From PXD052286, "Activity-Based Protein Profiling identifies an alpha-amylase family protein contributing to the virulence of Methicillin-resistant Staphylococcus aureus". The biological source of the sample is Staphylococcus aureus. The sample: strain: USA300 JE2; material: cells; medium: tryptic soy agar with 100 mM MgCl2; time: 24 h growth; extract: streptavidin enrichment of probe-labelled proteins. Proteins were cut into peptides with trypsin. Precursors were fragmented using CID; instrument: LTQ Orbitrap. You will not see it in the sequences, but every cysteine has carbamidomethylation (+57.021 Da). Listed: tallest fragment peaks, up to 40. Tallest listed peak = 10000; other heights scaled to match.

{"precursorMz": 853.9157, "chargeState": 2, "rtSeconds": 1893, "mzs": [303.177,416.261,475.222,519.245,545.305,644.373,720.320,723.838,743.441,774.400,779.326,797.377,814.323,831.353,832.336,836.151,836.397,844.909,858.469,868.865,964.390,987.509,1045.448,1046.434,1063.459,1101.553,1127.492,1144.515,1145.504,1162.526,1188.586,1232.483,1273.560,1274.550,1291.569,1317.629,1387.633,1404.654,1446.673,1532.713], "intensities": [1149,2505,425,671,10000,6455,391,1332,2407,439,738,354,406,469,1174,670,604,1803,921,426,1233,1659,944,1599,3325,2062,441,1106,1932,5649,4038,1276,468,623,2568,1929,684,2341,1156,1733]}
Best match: LFEESNEDVVEIQR, secure
Molecular formula: C73H115N19O28
Share of listed intensity explained: 92%
Bonds covered: 13 of 13
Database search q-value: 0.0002
From protein: Transcriptional regulator CtsR (ctsR, Q99W81)
Neutral mass: 1705.817 Da
Ion assignments: {"303.18": "y2", "416.26": "y3", "545.31": "y4", "644.37": "y5", "743.44": "y6", "858.47": "y7", "987.51": "y8", "1101.55": "y9", "1188.59": "y10", "1317.63": "y11", "1446.67": "y12", "723.84": "y12++", "797.38": "y13++", "519.25": "b4", "720.32": "b6", "964.39": "b8", "1063.46": "b9", "1162.53": "b10", "1291.57": "b11", "1404.65": "b12", "1532.71": "b13", "831.35": "b7-H2O", "832.34": "b7-NH3", "1045.45": "b9-H2O", "1046.43": "b9-NH3", "1144.52": "b10-H2O", "1145.50": "b10-NH3", "1273.56": "b11-H2O", "1274.55": "b11-NH3", "1387.63": "b12-NH3", "844.91": "p-H2O++"}